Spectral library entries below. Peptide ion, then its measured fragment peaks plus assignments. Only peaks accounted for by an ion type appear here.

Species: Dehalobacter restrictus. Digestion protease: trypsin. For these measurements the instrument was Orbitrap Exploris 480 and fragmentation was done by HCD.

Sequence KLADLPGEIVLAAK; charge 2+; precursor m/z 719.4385
129.102 : 1.000 y1-H2O+
130.086 : 0.102 y1-NH3+
147.113 : 0.211 y1+
200.139 : 0.097 y2-H2O+
218.150 : 0.194 y2+
242.187 : 0.103 b2+
284.124 : 0.092 int. PGE
289.187 : 0.160 y3+
300.156 : 0.142 int. LAD
313.224 : 0.098 b3+
397.208 : 0.161 int. ADLP
402.271 : 0.184 y4+
410.240 : 0.085 b4-H2O+
428.250 : 0.182 b4+
496.276 : 0.165 int. PGEIV
501.340 : 0.107 y5+
513.340 : 0.164 a5+
541.335 : 0.258 b5+
609.360 : 0.139 int. PGEIVL
824.452 : 0.134 b8+
897.540 : 0.867 y9+
937.535 : 0.220 b9+
1010.624 : 0.191 y10+
1036.604 : 0.220 b10+
1125.652 : 0.134 y11+
1196.688 : 0.347 y12+
1309.773 : 0.130 y13+
Posterior probability: 0.99

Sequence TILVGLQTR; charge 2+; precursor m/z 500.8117
158.092 : 0.075 y1-NH3+
175.119 : 0.144 y1+
187.144 : 1.000 a2+
215.139 : 0.467 b2+
328.223 : 0.108 b3+
574.331 : 0.608 y5+
673.399 : 0.506 y6+
786.483 : 0.830 y7+
Posterior probability: 0.98

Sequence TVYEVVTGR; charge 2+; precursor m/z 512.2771
136.076 : 0.305 imm Y
173.128 : 1.000 a2+
175.119 : 0.053 y1+
201.123 : 0.285 b2+
232.141 : 0.032 y2+
265.119 : 0.125 int. YE-CO
293.114 : 0.164 int. YE
316.162 : 0.039 y3-NH3+
333.188 : 0.084 y3+
364.187 : 0.030 b3+
392.182 : 0.069 int. VYE
432.256 : 0.208 y4+
531.325 : 0.421 y5+
642.357 : 0.041 y6-H2O+
660.367 : 0.325 y6+
823.430 : 0.967 y7+
Posterior probability: 0.99

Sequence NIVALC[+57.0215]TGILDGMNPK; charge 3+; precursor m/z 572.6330
129.102 : 0.978 y1-H2O+
130.086 : 0.237 y1-NH3+
133.043 : 0.197 imm C(cam)
147.113 : 0.533 y1+
200.139 : 1.000 a2+
228.135 : 0.397 b2+
244.166 : 0.563 y2+
327.202 : 0.233 b3+
341.180 : 0.177 y3-NH3+
358.207 : 0.175 y3+
398.240 : 0.236 b4+
546.270 : 0.499 y5+
661.297 : 0.585 y6+
774.379 : 0.590 y7+
944.486 : 0.171 y9+
Posterior probability: 0.99

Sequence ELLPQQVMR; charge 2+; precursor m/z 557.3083
158.093 : 0.010 y1-NH3+
175.119 : 0.059 y1+
198.123 : 0.019 int. PQ-CO
215.139 : 0.378 a2+
225.124 : 0.070 b2-H2O+
226.118 : 0.074 int. PQ
243.134 : 0.300 b2+
289.133 : 0.012 y2-NH3+
306.160 : 0.031 y2+
354.177 : 0.049 int. PQQ
371.189 : 0.071 y6-NH3++
379.703 : 0.378 y6++
405.228 : 0.036 y3+
436.245 : 0.026 y7++
453.245 : 0.033 int. PQQV
516.260 : 0.013 y4-NH3+
533.286 : 0.147 y4+
644.318 : 0.036 y5-NH3+
661.344 : 0.140 y5+
741.370 : 0.031 y6-NH3+
758.397 : 1.000 y6+
871.481 : 0.127 y7+
Posterior probability: 0.99

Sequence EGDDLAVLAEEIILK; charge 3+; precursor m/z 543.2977
129.102 : 0.122 y1-H2O+
130.086 : 0.119 y1-NH3+
147.113 : 0.308 y1+
157.134 : 0.176 int. LA-CO
173.092 : 0.120 int. AE-CO
185.129 : 0.169 int. LA
201.087 : 0.194 int. AE
227.176 : 0.093 int. II
229.118 : 0.107 int. DL
243.135 : 0.089 int. EI
259.093 : 0.136 int. EE
260.197 : 0.377 y2+
284.088 : 0.128 b3-H2O+
300.156 : 0.152 int. DLA
330.130 : 0.363 int. AEE
356.219 : 0.126 int. EII
372.176 : 0.205 int. EEI
373.281 : 0.314 y3+
399.115 : 0.525 b4-H2O+
417.126 : 0.164 b4+
443.213 : 0.499 int. LAEE
485.261 : 0.100 int. EEII
486.365 : 0.183 y4+
512.198 : 0.432 b5-H2O+
530.208 : 0.121 b5+
583.236 : 0.502 b6-H2O+
601.245 : 0.440 b6+
615.407 : 0.270 y5+
682.303 : 0.138 b7-H2O+
700.315 : 0.218 b7+
744.450 : 0.647 y6+
815.487 : 1.000 y7+
928.571 : 0.378 y8+
Posterior probability: 0.99